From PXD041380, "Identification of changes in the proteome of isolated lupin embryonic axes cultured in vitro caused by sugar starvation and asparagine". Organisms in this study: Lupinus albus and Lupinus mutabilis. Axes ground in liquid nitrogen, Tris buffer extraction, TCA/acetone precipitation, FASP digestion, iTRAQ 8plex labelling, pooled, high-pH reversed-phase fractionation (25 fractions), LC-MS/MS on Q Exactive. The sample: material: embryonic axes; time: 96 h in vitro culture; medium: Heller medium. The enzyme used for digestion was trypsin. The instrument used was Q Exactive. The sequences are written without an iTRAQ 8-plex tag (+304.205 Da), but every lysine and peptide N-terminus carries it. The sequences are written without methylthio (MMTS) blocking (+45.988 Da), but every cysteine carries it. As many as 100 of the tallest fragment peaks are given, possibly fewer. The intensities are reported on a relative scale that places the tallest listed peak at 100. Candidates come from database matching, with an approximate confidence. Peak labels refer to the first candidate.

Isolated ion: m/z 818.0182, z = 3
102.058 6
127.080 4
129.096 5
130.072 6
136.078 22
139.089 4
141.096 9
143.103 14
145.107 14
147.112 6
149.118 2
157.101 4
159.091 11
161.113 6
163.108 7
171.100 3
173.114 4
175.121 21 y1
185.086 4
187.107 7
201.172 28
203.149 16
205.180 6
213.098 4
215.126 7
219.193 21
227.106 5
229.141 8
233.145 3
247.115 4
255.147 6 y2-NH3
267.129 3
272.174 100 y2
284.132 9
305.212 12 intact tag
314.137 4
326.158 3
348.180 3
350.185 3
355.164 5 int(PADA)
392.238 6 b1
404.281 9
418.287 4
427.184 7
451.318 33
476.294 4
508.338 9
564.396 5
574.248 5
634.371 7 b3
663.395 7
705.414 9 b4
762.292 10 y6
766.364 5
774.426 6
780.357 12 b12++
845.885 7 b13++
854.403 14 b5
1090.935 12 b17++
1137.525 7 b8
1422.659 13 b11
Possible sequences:
1. SIEACPADAVDHMPCEDPR: 99%
Modifications: only the fixed ones
Molecular formula: C92[13C]7H158N27[15N]O34S5
Precursor mass error: +1.0 ppm
Bonds covered: 10 of 18
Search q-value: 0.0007
Neutral mass: 2451.033 Da
Order not shown by the fragments: I2-E3, P6-D8, A9-D11, P14-D17